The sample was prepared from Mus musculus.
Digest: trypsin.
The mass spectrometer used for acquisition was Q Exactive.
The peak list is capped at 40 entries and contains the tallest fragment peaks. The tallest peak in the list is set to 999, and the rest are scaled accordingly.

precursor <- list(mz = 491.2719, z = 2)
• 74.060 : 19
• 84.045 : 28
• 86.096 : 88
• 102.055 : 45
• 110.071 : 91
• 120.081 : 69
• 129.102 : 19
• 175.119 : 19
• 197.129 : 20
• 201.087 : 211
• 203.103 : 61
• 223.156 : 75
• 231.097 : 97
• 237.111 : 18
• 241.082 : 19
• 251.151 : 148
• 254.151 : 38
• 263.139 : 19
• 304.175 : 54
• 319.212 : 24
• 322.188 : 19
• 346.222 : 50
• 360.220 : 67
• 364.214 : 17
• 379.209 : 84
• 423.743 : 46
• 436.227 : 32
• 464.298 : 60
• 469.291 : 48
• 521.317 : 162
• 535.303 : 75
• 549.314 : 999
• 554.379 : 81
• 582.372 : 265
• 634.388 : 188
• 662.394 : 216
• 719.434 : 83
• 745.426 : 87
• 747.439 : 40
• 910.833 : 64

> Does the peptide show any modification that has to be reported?
No modification to report.

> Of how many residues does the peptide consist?
It has 10 residues.

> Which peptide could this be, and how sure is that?
HLAGLGLTEA
Match probability: 98%

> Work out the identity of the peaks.
74.060 (Imm-T), 84.045 (Imm-E-H2O), 86.096 (Imm-L/I), 102.055 (Imm-E), 110.071 (Imm-H), 201.087 (y2-H2O+), 203.103 (int. TE-CO), 223.156 (a2+), 231.097 (int. TE), 251.151 (b2+), 304.175 (b3-H2O+), 322.188 (b3+), 379.209 (b4+), 521.317 (a6+), 549.314 (b6+), 662.394 (b7+)

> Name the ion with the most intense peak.
The peak at m/z 549.314 is assigned to b6+, which represents the first 6 residues (HLAGLG), charge 1+.